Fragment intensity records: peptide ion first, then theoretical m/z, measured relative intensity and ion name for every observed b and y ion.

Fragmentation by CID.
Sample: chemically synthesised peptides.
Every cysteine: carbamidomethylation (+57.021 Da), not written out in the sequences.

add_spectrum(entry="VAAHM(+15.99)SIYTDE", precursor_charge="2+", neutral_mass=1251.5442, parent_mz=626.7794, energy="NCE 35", MZ=np.array([263.087,263.626,364.135,379.209,445.215,495.739,526.244,527.198,541.727,553.253,577.245,613.276,640.282,726.360,727.314,874.350,889.424,990.471,1082.446,1105.498]), intensity=np.array([29.0,2.0,35.0,2.0,7.0,9.0,5.0,81.0,3.0,90.0,2.0,5.0,2.0,100.0,33.0,3.0,89.0,44.0,5.0,12.0]), label=["y2","b5++","y3","b4","b8++","b9++","b5","y4","y9++","b10++","y10++","b6","y5","b7","y6","y7","b8","b9","y9","b10"])

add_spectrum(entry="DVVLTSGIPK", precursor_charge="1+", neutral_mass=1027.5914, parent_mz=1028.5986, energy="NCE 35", MZ=np.array([314.171,357.250,414.271,427.255,501.303,528.303,602.351,615.335,672.356,715.435,785.440,814.503,882.493,913.572]), intensity=np.array([7.7,4.6,10.8,13.8,13.8,21.5,18.5,6.2,89.2,16.9,100.0,12.3,4.6,29.2]), label=["b3","y3","y4","b4","y5","b5","y6","b6","b7","y7","b8","y8","b9","y9"])

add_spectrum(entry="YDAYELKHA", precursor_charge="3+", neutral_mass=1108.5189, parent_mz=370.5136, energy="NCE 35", MZ=np.array([227.114,234.650,279.098,299.171,350.135,355.209,380.703,416.222,442.213,468.293,473.735,510.743,597.336,642.241]), intensity=np.array([2.0,22.0,18.0,5.0,3.0,18.0,6.0,100.0,1.0,4.0,68.0,5.0,2.0,3.0]), label=["y2","y4++","b2","y5++","b3","y3","y6++","y7++","b7++","y4","y8++","b8++","y5","b5"])

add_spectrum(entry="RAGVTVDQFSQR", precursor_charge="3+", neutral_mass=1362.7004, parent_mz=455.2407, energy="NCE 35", MZ=np.array([175.119,243.145,269.143,285.167,292.679,303.178,333.172,350.193,384.235,390.210,414.222,440.220,485.283,487.756,490.743,531.272,537.278,584.352,595.302,665.337,699.378,780.363,827.437]), intensity=np.array([6.0,2.0,11.0,2.0,8.0,9.0,12.0,26.0,11.0,100.0,39.0,7.0,22.0,58.0,2.0,8.0,50.0,40.0,13.0,12.0,10.0,14.0,8.0]), label=["y1","b5++","y4++","b3","b6++","y2","y5++","b7++","b4","y3","b8++","y7++","b5","b9++","y8++","b10++","y4","b6","b11++","y5","b7","y6","b8"])

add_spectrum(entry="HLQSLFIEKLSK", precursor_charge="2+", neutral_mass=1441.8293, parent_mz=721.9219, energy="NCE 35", MZ=np.array([234.145,251.150,347.229,379.209,420.242,466.241,475.324,484.764,532.821,579.325,596.850,604.366,605.353,648.869,653.392,726.393,839.477,864.519,968.520,977.603,1064.635,1096.615,1192.694,1209.699,1296.731,1305.778]), intensity=np.array([8.1,45.9,13.5,6.8,2.7,5.4,20.3,10.8,2.7,17.6,23.0,14.9,25.7,40.6,24.3,9.5,20.3,29.7,39.2,13.5,48.7,13.5,100.0,13.5,6.8,14.9]), label=["y2","b2","y3","b3","b7++","b4","y4","b8++","y9++","b5","y10++","y5","b10++","b11++","y11++","b6","b7","y7","b8","y8","y9","b9","y10","b10","b11","y11"])

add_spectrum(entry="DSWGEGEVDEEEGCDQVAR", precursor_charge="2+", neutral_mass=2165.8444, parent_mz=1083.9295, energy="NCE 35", MZ=np.array([345.224,389.146,446.167,473.283,575.210,588.310,632.231,748.341,761.274,796.828,805.362,860.342,861.350,889.860,934.405,975.369,982.900,1026.416,1063.447,1104.412,1192.490,1233.454,1307.517,1362.497,1406.585,1419.518,1535.628,1579.549,1592.649,1694.576,1721.692,1778.713,1822.634,1921.703,1992.740]), intensity=np.array([3.3,2.2,1.1,12.1,8.8,15.4,2.2,12.1,13.2,3.3,70.3,28.6,12.1,56.1,49.4,13.2,72.5,42.8,48.3,8.8,31.9,14.3,100.0,23.1,48.3,4.4,8.8,5.5,36.3,4.4,5.5,5.5,3.3,8.8,7.7]), label=["y3","b3","b4","y4","b5","y5","b6","y6","b7","y14++","y7","b8","y15++","y16++","y8","b9","y17++","y18++","y9","b10","y10","b11","y11","b12","y12","b13","y13","b14","y14","b15","y15","y16","b16","b17","b18"])